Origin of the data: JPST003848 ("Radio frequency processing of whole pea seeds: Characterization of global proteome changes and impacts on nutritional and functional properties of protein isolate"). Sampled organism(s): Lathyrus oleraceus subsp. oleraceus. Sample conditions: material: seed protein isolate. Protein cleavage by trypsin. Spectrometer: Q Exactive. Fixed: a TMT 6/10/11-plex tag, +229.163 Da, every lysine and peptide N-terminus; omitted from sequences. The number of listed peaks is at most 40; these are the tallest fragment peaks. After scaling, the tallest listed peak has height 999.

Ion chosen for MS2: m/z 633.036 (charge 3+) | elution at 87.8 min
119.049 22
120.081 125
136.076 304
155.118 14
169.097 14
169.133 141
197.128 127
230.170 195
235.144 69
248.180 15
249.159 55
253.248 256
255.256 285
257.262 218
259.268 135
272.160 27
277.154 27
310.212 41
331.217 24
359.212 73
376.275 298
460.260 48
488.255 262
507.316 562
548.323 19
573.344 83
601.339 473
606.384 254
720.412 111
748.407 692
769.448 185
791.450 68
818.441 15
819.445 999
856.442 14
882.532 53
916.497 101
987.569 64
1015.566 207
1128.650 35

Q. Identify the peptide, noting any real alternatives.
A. EELFAPVLYVMK, probability 0.99

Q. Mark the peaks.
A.
ion	m/z
imm. F	120.081
imm. Y	136.076
AP internal	169.097
PV-CO internal	169.133
PV internal	197.128
intact tag	230.170
LY-CO internal	249.159
LY internal	277.154
PVL internal	310.212
a1	331.217
b1	359.212
y1	376.275
a2	460.260
b2	488.255
y2	507.316
a3	573.344
b3	601.339
y3	606.384
a4	720.412
b4	748.407
y4	769.448
a5	791.450
b5	819.445
y5	882.532
b6	916.497
a7	987.569
b7	1015.566
b8	1128.650